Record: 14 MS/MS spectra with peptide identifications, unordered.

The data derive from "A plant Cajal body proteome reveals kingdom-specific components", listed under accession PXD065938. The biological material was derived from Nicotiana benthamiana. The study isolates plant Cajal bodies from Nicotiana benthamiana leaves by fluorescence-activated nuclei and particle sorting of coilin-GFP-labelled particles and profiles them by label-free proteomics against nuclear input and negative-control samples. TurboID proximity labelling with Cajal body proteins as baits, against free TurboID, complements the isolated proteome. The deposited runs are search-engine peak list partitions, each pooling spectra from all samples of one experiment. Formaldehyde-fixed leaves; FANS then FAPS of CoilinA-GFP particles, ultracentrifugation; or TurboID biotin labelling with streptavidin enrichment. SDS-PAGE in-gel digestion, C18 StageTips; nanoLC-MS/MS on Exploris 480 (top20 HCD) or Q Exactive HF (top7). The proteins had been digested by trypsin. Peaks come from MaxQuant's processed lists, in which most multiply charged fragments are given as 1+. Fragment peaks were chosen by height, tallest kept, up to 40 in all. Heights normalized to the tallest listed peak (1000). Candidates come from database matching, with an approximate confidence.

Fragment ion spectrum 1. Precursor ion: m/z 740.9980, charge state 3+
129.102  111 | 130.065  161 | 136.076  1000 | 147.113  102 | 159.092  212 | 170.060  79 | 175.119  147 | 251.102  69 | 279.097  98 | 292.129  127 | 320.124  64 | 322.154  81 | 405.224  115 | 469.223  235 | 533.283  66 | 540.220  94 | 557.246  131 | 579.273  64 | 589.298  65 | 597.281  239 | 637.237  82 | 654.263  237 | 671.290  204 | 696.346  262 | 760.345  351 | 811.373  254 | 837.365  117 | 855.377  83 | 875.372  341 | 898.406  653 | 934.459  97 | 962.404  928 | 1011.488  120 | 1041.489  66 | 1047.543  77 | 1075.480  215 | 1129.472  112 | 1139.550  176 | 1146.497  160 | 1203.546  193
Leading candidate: WGNAQNPSYGALSDYQFM[Oxidation]R
Confidence in the match: almost certain
Theoretical neutral mass: 2219.9695 Da; Residues whose order the peaks leave open: W1-Q5, P7-S8, G10-A11
Fragment matches:
| m/z | ion |
|---|---|
| 175.119 | y1 |
| 322.154 | y2 |
| 469.223 | y3 |
| 597.281 | y4 |
| 760.345 | y5 |
| 875.372 | y6 |
| 962.404 | y7 |
| 1203.546 | y10 |
| 557.246 | b5 |
| 671.290 | b6 |
| 855.377 | b8 |
| 1146.497 | b11 |
| 405.224 | y3-CH4SO |
| 533.283 | y4-CH4SO |
| 579.273 | y4-H2O |
| 696.346 | y5-CH4SO |
| 811.373 | y6-CH4SO |
| 898.406 | y7-CH4SO |
| 1011.488 | y8-CH4SO |
| 1139.550 | y10-CH4SO |
| 540.220 | b5-NH3 |
| 654.263 | b6-NH3 |
| 837.365 | b8-H2O |
| 1129.472 | b11-NH3 |
| 251.102 | int SY |
| 279.097 | int DY |
| 292.129 | int YQ |
| 589.298 | int PSYGAL |
| 136.076 | imm. Y |
| 159.092 | imm. W |

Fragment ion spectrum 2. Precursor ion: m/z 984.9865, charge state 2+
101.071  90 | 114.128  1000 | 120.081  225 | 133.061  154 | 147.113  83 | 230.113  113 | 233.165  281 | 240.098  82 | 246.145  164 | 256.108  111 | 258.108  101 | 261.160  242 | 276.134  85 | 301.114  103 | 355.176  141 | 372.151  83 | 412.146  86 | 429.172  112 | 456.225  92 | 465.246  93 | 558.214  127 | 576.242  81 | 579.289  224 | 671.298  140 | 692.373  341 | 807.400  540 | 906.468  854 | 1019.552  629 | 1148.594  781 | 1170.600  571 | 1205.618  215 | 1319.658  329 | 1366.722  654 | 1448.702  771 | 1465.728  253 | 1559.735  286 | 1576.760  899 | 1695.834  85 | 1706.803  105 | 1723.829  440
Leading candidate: NLETDVYDLQKELM[Oxidation]NK
Confidence in the match: highly likely
Theoretical neutral mass: 1967.9510 Da; Residues whose order the peaks leave open: N1-D8, Q10-K11, L13-M14
Fragment matches:
| m/z | ion |
|---|---|
| 147.113 | y1 |
| 261.160 | y2 |
| 906.468 | y7 |
| 1019.552 | y8 |
| 1319.658 | b11 |
| 1448.702 | b12 |
| 1723.829 | y14-H2O |
| 101.071 | imm. Q |

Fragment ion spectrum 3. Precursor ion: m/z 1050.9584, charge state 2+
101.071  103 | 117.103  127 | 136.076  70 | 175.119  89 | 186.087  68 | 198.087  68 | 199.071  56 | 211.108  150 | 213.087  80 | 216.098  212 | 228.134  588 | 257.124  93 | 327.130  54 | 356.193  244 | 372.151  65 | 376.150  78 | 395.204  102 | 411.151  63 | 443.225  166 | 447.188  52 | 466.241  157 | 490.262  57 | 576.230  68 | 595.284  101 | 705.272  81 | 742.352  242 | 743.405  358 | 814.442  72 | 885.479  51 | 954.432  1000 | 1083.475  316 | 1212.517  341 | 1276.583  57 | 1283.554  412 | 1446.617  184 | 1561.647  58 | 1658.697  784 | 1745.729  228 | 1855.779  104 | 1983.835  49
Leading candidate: VQQSPDYAEEPDFEAGYR
Confidence in the match: almost certain
Theoretical neutral mass: 2099.9072 Da; Residues whose order the peaks leave open: V1-Q2, P11-D12, G16-Y17
Fragment matches:
| m/z | ion |
|---|---|
| 175.119 | y1 |
| 395.204 | y3 |
| 466.241 | y4 |
| 595.284 | y5 |
| 742.352 | y6 |
| 954.432 | y8 |
| 1083.475 | y9 |
| 1212.517 | y10 |
| 1283.554 | y11 |
| 1446.617 | y12 |
| 1561.647 | y13 |
| 1658.697 | y14 |
| 1745.729 | y15 |
| 228.134 | b2 |
| 356.193 | b3 |
| 443.225 | b4 |
| 1855.779 | y16-H2O |
| 1983.835 | y17-H2O |
| 211.108 | b2-NH3 |
| 198.087 | int QS-H2O |
| 213.087 | int PD |
| 216.098 | int QS |
| 257.124 | int QQ |
| 376.150 | int PDY |
| 447.188 | int PDYA |
| 576.230 | int PDYAE |
| 705.272 | int PDYAEE |
| 101.071 | imm. Q |
| 136.076 | imm. Y |

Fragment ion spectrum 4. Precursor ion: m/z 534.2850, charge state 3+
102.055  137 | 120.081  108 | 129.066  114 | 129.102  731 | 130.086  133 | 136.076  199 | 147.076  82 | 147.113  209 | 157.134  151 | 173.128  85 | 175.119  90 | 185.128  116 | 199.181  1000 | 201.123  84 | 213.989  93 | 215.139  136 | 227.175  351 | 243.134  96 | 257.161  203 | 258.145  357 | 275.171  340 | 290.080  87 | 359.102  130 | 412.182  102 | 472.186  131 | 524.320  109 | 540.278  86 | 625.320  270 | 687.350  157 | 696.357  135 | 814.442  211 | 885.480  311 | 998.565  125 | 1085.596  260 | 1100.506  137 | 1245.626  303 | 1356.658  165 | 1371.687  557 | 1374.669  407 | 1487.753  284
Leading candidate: ILEC[Carbamidomethyl]SLAKPQADQK
Confidence in the match: almost certain
Theoretical neutral mass: 1599.8290 Da; Residues whose order the peaks leave open: K8-D12
Fragment matches:
| m/z | ion |
|---|---|
| 147.113 | y1 |
| 275.171 | y2 |
| 814.442 | y7 |
| 885.480 | y8 |
| 998.565 | y9 |
| 1085.596 | y10 |
| 1245.626 | y11 |
| 1374.669 | y12 |
| 1487.753 | y13 |
| 227.175 | b2 |
| 129.102 | y1-H2O |
| 130.086 | y1-NH3 |
| 257.161 | y2-H2O |
| 258.145 | y2-NH3 |
| 1356.658 | y12-H2O |
| 199.181 | a2 |
| 157.134 | int LA-CO |
| 173.128 | int SL-CO |
| 185.128 | int LA |
| 201.123 | int SL |
| 215.139 | int LE-CO |
| 243.134 | int LE |
| 290.080 | int EC[Carbamidomethyl] |
| 412.182 | int PQAD |
| 102.055 | imm. E |

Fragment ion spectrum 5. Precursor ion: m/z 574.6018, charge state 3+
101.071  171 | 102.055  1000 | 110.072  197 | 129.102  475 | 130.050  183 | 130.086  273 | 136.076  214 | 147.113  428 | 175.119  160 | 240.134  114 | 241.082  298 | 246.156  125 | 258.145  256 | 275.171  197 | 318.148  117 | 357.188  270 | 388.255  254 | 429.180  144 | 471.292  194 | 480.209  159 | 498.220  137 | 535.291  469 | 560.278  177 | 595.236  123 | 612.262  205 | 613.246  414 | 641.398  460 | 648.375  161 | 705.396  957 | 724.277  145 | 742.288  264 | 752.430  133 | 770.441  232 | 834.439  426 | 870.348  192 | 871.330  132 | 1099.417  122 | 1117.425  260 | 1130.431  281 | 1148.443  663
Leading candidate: QEKEDEEEGLM[Oxidation]LQK
Confidence in the match: almost certain
Theoretical neutral mass: 1720.7825 Da; Residues whose order the peaks leave open: Q1-E7
Fragment matches:
| m/z | ion |
|---|---|
| 147.113 | y1 |
| 275.171 | y2 |
| 388.255 | y3 |
| 535.291 | y4 |
| 648.375 | y5 |
| 705.396 | y6 |
| 834.439 | y7 |
| 129.102 | y1-H2O |
| 130.086 | y1-NH3 |
| 258.145 | y2-NH3 |
| 471.292 | y4-CH4SO |
| 641.398 | y6-CH4SO |
| 770.441 | y7-CH4SO |
| 241.082 | b2-NH3 |
| 498.220 | b4-NH3 |
| 612.262 | b5-H2O |
| 613.246 | b5-NH3 |
| 742.288 | b6-NH3 |
| 870.348 | b7-H2O |
| 871.330 | b7-NH3 |
| 101.071 | a1 |
| 318.148 | int GLM[Oxidation] |
| 102.055 | imm. E |

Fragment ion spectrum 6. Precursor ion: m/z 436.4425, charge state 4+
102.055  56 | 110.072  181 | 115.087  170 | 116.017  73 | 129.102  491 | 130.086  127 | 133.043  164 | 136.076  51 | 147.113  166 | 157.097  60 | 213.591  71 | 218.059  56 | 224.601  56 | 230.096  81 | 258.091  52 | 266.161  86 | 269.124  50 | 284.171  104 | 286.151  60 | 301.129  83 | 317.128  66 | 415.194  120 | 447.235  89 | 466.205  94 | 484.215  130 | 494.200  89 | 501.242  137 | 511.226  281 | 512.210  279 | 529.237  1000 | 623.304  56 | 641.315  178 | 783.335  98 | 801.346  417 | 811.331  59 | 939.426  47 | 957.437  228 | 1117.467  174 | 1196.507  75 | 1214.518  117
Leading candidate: ERENPC[Carbamidomethyl]GVC[Carbamidomethyl]GHYHK
Confidence in the match: almost certain
Theoretical neutral mass: 1741.7413 Da; Residues whose order the peaks leave open: E1-R2, G7-V8, G10-H11
Fragment matches:
| m/z | ion |
|---|---|
| 147.113 | y1 |
| 284.171 | y2 |
| 447.235 | y3 |
| 641.315 | y5 |
| 801.346 | y6 |
| 957.437 | y8 |
| 1117.467 | y9 |
| 1214.518 | y10 |
| 286.151 | b2 |
| 415.194 | b3 |
| 529.237 | b4 |
| 129.102 | y1-H2O |
| 130.086 | y1-NH3 |
| 266.161 | y2-H2O |
| 269.124 | b2-NH3 |
| 511.226 | b4-H2O |
| 512.210 | b4-NH3 |
| 102.055 | a1 |
| 501.242 | a4 |
| 157.097 | int GV |
| 218.059 | int C[Carbamidomethyl]G |
| 230.096 | int PC[Carbamidomethyl]-CO |
| 258.091 | int PC[Carbamidomethyl] |
| 301.129 | int HY |
| 317.128 | int C[Carbamidomethyl]GV |
| 110.072 | imm. H |
| 133.043 | imm. C(cam) |
| 136.076 | imm. Y |

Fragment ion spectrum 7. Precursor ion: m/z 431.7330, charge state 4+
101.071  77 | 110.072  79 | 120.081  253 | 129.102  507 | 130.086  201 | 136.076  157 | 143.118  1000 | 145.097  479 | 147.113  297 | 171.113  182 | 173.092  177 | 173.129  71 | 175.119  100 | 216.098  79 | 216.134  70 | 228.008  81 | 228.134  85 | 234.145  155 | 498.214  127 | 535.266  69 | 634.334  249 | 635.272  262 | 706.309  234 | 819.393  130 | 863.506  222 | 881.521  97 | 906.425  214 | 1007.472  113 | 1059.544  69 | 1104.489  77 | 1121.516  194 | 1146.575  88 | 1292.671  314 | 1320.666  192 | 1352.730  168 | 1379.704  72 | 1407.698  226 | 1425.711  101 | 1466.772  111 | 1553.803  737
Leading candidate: GLSNADREPSRPPISK
Confidence in the match: highly likely
Theoretical neutral mass: 1722.9013 Da; Residues whose order the peaks leave open: G1-L2, A5-E8, P9-I14
Fragment matches:
| m/z | ion |
|---|---|
| 147.113 | y1 |
| 234.145 | y2 |
| 881.521 | y8 |
| 1352.730 | y12 |
| 1466.772 | y13 |
| 1553.803 | y14 |
| 171.113 | b2 |
| 129.102 | y1-H2O |
| 130.086 | y1-NH3 |
| 216.134 | y2-H2O |
| 863.506 | y8-H2O |
| 143.118 | a2 |

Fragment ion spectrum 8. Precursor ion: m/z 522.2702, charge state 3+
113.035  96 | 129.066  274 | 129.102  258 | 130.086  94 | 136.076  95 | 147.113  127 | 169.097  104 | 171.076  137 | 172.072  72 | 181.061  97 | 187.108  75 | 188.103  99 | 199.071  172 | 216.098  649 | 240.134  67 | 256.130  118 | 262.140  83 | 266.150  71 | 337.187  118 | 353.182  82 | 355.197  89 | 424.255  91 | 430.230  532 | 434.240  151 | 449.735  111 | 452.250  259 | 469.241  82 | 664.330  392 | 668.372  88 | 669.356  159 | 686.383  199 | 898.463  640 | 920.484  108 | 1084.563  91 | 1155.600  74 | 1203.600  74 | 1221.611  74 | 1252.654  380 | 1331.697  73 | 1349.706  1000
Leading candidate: TNPPASVPDQKPADK
Confidence in the match: almost certain
Theoretical neutral mass: 1563.7893 Da; Residues whose order the peaks leave open: T1-N2, S6-V7, P8-D9, Q10-K11, P12-A13
Fragment matches:
| m/z | ion |
|---|---|
| 147.113 | y1 |
| 262.140 | y2 |
| 430.230 | y4 |
| 686.383 | y6 |
| 898.463 | y8 |
| 449.735 | y8²⁺ |
| 1084.563 | y10 |
| 1155.600 | y11 |
| 1252.654 | y12 |
| 1349.706 | y13 |
| 216.098 | b2 |
| 129.102 | y1-H2O |
| 130.086 | y1-NH3 |
| 668.372 | y6-H2O |
| 669.356 | y6-NH3 |
| 1331.697 | y13-H2O |
| 199.071 | b2-NH3 |
| 188.103 | a2 |
| 169.097 | int PA |
| 187.108 | int SV |
| 256.130 | int PAS |
| 266.150 | int PPA |
| 353.182 | int PPAS |
| 355.197 | int PASV |
| 452.250 | int PPASV |
| 469.241 | int PDQK |

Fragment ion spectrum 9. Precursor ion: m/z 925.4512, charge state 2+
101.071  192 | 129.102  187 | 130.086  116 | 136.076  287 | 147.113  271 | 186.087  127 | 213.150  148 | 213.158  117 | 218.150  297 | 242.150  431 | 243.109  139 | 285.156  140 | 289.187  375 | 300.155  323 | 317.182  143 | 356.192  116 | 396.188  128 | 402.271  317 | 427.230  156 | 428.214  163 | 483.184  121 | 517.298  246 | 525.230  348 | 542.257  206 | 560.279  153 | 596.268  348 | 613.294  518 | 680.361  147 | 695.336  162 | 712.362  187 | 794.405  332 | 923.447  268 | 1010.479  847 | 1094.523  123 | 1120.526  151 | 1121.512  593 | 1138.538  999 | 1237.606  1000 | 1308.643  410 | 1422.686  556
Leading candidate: ADLQNAVQSENYDLAAK
Confidence in the match: almost certain
Theoretical neutral mass: 1848.8854 Da; Residues whose order the peaks leave open: A1-L3
Fragment matches:
| m/z | ion |
|---|---|
| 147.113 | y1 |
| 218.150 | y2 |
| 289.187 | y3 |
| 402.271 | y4 |
| 517.298 | y5 |
| 680.361 | y6 |
| 794.405 | y7 |
| 923.447 | y8 |
| 1010.479 | y9 |
| 1138.538 | y10 |
| 1237.606 | y11 |
| 1308.643 | y12 |
| 1422.686 | y13 |
| 300.155 | b3 |
| 428.214 | b4 |
| 542.257 | b5 |
| 613.294 | b6 |
| 712.362 | b7 |
| 129.102 | y1-H2O |
| 130.086 | y1-NH3 |
| 1120.526 | y10-H2O |
| 1121.512 | y10-NH3 |
| 525.230 | b5-NH3 |
| 596.268 | b6-NH3 |
| 695.336 | b7-NH3 |
| 186.087 | int NA |
| 242.150 | int LQ |
| 243.109 | int QN |
| 285.156 | int NAV |
| 356.192 | int LQN |
| 427.230 | int LQNA |
| 101.071 | imm. Q |
| 136.076 | imm. Y |

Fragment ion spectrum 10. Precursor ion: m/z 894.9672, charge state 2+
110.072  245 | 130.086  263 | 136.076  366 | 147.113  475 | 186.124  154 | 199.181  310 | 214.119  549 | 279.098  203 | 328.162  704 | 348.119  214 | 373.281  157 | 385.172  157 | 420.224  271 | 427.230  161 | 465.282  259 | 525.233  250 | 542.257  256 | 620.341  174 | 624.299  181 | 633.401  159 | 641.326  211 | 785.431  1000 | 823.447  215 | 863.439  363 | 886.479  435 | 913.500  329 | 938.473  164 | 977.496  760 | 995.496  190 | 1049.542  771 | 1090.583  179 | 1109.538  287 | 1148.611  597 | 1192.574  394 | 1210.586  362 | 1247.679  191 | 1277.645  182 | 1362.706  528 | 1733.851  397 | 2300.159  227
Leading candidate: VNNVDVVYTPWQNLK
Confidence in the match: almost certain
Theoretical neutral mass: 1787.9206 Da; Residues whose order the peaks leave open: V1-N2, P10-L14
Fragment matches:
| m/z | ion |
|---|---|
| 147.113 | y1 |
| 785.431 | y6 |
| 886.479 | y7 |
| 1049.542 | y8 |
| 1148.611 | y9 |
| 1247.679 | y10 |
| 1362.706 | y11 |
| 214.119 | b2 |
| 328.162 | b3 |
| 427.230 | b4 |
| 542.257 | b5 |
| 641.326 | b6 |
| 130.086 | y1-NH3 |
| 525.233 | b5-NH3 |
| 624.299 | b6-NH3 |
| 186.124 | a2 |
| 136.076 | imm. Y |

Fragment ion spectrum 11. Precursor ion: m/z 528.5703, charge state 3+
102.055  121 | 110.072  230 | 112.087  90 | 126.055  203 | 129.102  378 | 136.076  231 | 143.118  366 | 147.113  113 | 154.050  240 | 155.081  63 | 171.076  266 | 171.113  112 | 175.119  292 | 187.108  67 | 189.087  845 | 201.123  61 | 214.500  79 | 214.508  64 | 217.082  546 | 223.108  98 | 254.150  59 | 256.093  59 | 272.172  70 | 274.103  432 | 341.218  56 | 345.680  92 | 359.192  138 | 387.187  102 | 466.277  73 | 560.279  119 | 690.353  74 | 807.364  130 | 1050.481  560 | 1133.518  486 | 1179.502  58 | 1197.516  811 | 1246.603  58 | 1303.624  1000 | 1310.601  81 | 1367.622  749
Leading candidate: SEGIM[Oxidation]GTSDEETRR
Confidence in the match: highly likely
Theoretical neutral mass: 1582.6893 Da; Residues whose order the peaks leave open: S1-E2, G6-D9, E10-R13
Fragment matches:
| m/z | ion |
|---|---|
| 175.119 | y1 |
| 690.353 | y5 |
| 345.680 | y5²⁺ |
| 1050.481 | y9 |
| 1197.516 | y10 |
| 1310.601 | y11 |
| 1367.622 | y12 |
| 217.082 | b2 |
| 274.103 | b3 |
| 387.187 | b4 |
| 1133.518 | y10-CH4SO |
| 1179.502 | y10-H2O |
| 1246.603 | y11-CH4SO |
| 1303.624 | y12-CH4SO |
| 256.093 | b3-H2O |
| 189.087 | a2 |
| 359.192 | a4 |
| 143.118 | int GI-CO |
| 171.113 | int GI |
| 102.055 | imm. E |
| 112.087 | imm. R-NH3 |

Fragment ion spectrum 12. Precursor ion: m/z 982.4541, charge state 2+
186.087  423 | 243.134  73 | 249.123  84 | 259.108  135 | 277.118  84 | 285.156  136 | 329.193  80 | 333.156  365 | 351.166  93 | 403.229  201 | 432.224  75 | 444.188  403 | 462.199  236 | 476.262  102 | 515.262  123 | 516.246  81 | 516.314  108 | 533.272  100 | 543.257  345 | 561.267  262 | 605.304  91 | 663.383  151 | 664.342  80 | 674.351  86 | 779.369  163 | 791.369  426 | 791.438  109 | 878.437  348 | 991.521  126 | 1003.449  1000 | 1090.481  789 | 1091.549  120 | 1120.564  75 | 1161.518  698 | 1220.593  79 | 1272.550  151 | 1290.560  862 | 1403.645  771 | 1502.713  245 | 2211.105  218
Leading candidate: EFGQVIEASPDGEEFGPR
Confidence in the match: almost certain
Theoretical neutral mass: 1962.8959 Da; Residues whose order the peaks leave open: E1-F2, G3-Q4, P10-D11, G12-E13, G16-R18
Fragment matches:
| m/z | ion |
|---|---|
| 329.193 | y3 |
| 476.262 | y4 |
| 605.304 | y5 |
| 791.369 | y7 |
| 1003.449 | y9 |
| 1090.481 | y10 |
| 1161.518 | y11 |
| 1290.560 | y12 |
| 1403.645 | y13 |
| 1502.713 | y14 |
| 277.118 | b2 |
| 462.199 | b4 |
| 561.267 | b5 |
| 674.351 | b6 |
| 1272.550 | y12-H2O |
| 259.108 | b2-H2O |
| 444.188 | b4-H2O |
| 543.257 | b5-H2O |
| 249.123 | a2 |
| 533.272 | a5 |
| 186.087 | int GQ |
| 243.134 | int IE |
| 285.156 | int GQV |
| 333.156 | int FGQ |
| 432.224 | int FGQV |

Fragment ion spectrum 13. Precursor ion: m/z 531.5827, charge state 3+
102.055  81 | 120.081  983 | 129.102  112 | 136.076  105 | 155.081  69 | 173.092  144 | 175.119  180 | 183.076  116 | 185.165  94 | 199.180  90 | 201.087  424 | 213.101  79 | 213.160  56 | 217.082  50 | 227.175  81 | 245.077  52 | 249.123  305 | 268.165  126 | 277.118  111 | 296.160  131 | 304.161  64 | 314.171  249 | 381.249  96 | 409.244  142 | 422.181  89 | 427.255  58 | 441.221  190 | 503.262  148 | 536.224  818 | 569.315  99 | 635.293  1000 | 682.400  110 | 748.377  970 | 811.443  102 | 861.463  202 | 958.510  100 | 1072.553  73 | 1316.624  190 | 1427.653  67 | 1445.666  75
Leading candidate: FEDENFELKHER
Confidence in the match: almost certain
Theoretical neutral mass: 1591.7267 Da; Residues whose order the peaks leave open: D3-E4
Fragment matches:
| m/z | ion |
|---|---|
| 175.119 | y1 |
| 304.161 | y2 |
| 441.221 | y3 |
| 569.315 | y4 |
| 682.400 | y5 |
| 811.443 | y6 |
| 958.510 | y7 |
| 1072.553 | y8 |
| 1316.624 | y10 |
| 1445.666 | y11 |
| 277.118 | b2 |
| 1427.653 | y11-H2O |
| 249.123 | a2 |
| 102.055 | imm. E |
| 120.081 | imm. F |

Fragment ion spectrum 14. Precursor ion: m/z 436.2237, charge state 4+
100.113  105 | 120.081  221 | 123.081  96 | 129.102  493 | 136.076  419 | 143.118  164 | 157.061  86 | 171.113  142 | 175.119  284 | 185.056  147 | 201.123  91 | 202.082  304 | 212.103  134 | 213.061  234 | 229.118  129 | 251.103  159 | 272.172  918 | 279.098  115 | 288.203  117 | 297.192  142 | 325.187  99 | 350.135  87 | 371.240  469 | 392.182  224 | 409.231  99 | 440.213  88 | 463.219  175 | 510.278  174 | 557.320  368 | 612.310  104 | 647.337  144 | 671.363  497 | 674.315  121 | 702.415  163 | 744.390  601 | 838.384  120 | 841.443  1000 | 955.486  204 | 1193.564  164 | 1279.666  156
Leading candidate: IDYAPGGINPPHTHPR
Confidence in the match: almost certain
Theoretical neutral mass: 1740.8696 Da; Residues whose order the peaks leave open: I1-D2, P5-G7
Fragment matches:
| m/z | ion |
|---|---|
| 175.119 | y1 |
| 272.172 | y2 |
| 409.231 | y3 |
| 510.278 | y4 |
| 647.337 | y5 |
| 744.390 | y6 |
| 841.443 | y7 |
| 955.486 | y8 |
| 1279.666 | y12 |
| 229.118 | b2 |
| 392.182 | b3 |
| 463.219 | b4 |
| 674.315 | b7 |
| 201.123 | a2 |
| 143.118 | int GI-CO |
| 171.113 | int GI |
| 212.103 | int NP |
| 251.103 | int DY-CO |
| 279.098 | int DY |
| 325.187 | int INP |
| 350.135 | int DYA |
| 136.076 | imm. Y |